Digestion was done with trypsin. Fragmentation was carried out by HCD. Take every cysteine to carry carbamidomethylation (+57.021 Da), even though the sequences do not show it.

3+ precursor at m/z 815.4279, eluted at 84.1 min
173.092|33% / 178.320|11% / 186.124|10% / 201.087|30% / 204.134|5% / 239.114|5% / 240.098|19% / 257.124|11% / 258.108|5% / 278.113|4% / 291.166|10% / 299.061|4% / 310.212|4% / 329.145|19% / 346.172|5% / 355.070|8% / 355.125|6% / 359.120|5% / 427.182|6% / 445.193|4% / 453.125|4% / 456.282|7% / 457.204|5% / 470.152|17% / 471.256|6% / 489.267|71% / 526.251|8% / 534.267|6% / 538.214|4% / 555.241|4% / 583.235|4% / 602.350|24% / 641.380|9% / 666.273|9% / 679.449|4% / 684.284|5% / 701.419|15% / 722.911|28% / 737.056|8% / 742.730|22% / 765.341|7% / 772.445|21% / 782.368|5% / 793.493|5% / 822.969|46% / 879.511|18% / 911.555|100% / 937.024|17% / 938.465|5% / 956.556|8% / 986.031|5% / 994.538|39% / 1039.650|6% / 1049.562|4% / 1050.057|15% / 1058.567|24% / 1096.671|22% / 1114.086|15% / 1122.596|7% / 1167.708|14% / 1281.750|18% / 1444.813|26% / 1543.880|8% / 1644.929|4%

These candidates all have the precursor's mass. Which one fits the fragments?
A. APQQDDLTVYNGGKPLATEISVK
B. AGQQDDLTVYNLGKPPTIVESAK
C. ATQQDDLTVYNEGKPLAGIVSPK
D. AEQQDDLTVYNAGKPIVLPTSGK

Answer: D

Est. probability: 99%
Fragment ions:
911.555  y9
489.267  y5
822.969  y16^2
994.538  y19^2
173.092  a2
201.087  b2
722.911  y14^2
1444.813  y14
602.350  y6
1058.567  y20^2
1096.671  y11
772.445  y15^2
329.145  b3
240.098  internal EQ-H2O
879.511  y17^2
1281.750  y13
937.024  y18^2
1050.057  y20-NH3^2
1114.086  y21-NH3^2
701.419  y7
1167.708  y12
257.124  internal QQ
186.124  y2-H2O
291.166  y3
641.380  y13^2
1543.880  y15
1122.596  y21^2
456.282  y9^2
471.256  y5-H2O
1039.650  y10
359.120  internal QDD
258.108  internal EQ
457.204  b4
986.031  y19-NH3^2
204.134  y2
310.212  internal PIV
1644.929  y16
445.193  internal DDLT
1049.562  y20-H2O^2
278.113  internal YN